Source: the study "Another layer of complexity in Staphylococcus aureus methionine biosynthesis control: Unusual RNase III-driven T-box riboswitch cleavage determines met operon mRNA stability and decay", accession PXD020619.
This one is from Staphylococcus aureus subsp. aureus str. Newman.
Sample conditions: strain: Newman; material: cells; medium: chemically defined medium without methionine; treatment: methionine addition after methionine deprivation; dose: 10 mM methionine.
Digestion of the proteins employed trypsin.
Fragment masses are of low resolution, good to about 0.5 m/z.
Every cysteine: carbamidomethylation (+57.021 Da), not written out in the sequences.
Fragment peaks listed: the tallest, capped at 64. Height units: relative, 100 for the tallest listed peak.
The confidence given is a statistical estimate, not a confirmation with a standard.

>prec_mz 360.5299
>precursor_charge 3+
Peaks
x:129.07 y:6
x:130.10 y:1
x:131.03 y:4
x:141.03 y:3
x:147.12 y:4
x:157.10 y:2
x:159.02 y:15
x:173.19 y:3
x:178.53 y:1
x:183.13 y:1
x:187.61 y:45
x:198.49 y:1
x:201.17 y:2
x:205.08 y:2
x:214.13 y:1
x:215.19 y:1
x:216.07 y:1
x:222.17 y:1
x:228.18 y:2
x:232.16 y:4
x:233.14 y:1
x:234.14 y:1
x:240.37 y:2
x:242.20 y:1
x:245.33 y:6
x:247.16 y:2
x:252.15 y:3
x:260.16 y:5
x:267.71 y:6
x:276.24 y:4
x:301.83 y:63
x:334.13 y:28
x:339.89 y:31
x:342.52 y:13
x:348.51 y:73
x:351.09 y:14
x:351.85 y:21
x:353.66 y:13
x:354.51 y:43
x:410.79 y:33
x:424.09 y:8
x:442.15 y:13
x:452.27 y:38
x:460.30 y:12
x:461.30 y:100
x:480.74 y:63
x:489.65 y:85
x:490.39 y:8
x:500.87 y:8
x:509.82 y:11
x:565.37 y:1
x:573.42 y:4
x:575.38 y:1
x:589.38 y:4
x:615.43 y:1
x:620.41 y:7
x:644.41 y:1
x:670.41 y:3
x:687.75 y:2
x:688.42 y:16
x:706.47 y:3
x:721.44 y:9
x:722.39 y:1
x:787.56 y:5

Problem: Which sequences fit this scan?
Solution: TGTVTMDVKK
Posterior probability: 0.99

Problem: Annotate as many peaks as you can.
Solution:
131.03	a2
141.03	b2-H2O
147.12	y1
159.02	b2
187.61	y3++
232.16	a3
245.33	y4++
260.16	b3
353.66	b7++
354.51	precursor-H2O+++
410.79	y7++
460.30	b5
461.30	y8++
489.65	y9++
573.42	b6-H2O
620.41	y5
688.42	b7-H2O
706.47	b7
721.44	y6
722.39	y6 iso1

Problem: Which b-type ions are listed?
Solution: b2, b3, b5 and b7.

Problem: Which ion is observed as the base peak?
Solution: m/z 461.30 corresponds to y8++, i.e. the last 8 residues (TVTMDVKK), charge 2+.